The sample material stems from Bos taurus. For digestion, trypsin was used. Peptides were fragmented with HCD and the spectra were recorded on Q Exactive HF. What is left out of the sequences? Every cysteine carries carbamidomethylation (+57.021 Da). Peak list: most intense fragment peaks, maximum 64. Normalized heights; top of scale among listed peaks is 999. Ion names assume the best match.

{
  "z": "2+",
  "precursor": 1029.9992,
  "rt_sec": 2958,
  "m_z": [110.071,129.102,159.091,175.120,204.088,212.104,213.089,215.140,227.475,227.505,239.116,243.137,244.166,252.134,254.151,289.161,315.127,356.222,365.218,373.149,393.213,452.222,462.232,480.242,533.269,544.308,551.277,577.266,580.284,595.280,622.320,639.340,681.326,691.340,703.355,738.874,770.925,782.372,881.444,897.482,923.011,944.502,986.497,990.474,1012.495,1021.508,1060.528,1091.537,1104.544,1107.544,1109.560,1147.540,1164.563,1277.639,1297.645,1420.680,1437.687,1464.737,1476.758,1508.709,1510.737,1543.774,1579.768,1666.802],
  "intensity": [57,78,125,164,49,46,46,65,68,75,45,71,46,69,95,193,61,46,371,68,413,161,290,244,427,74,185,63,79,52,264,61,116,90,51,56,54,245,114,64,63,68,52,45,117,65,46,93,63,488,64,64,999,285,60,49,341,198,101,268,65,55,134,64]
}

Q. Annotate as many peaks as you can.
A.
175.120  y1
289.161  y3
452.222  y4
580.284  y5
681.326  y6
782.372  y7
881.444  y8
1107.544  y10
1164.563  y11
639.340  y12^2+
1437.687  y13
1508.709  y14
1579.768  y15
1666.802  y16
393.213  b4
480.242  b5
551.277  b6
622.320  b7
1277.639  b13
1147.540  y11-17
1420.680  y13-17
462.232  b5-18
533.269  b6-18
252.134  a3
365.218  a4

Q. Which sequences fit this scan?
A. [Gln->pyro-Glu]-QPALSAACLGPEVTTQYGGR
Assignment confidence: very high
Competing matches: none